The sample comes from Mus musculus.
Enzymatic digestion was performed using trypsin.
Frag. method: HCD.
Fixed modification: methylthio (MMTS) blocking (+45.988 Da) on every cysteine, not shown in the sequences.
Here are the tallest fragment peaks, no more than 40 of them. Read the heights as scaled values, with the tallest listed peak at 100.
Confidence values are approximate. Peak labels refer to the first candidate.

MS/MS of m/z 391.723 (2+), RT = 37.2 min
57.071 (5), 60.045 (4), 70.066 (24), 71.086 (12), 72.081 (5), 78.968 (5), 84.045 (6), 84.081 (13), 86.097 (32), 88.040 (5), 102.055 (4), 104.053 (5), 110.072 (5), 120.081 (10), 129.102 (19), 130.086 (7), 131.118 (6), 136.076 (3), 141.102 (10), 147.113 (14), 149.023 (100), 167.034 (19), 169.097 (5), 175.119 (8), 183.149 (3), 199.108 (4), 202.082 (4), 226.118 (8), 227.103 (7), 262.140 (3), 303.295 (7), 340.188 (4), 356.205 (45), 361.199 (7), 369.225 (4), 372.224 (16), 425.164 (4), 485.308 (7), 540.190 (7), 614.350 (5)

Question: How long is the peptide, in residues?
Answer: The peptide is 7 residues long.

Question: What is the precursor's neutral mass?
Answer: Neutral mass = 2 × (m/z − 1.00728) = 781.431 Da.

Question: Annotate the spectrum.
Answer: y1+ (147.113), y3+ (372.224), y4+ (485.308), y5+ (614.350), y6++ (356.205), b2+ (169.097), y1-H2O+ (129.102), y1-NH3+ (130.086), a2+ (141.102), PEL internal (340.188), P immonium (70.066), E-H2O immonium (84.045), K-NH3 immonium (84.081), L/I immonium (86.097), E immonium (102.055)

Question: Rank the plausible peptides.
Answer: APELPQK (confidence 99%)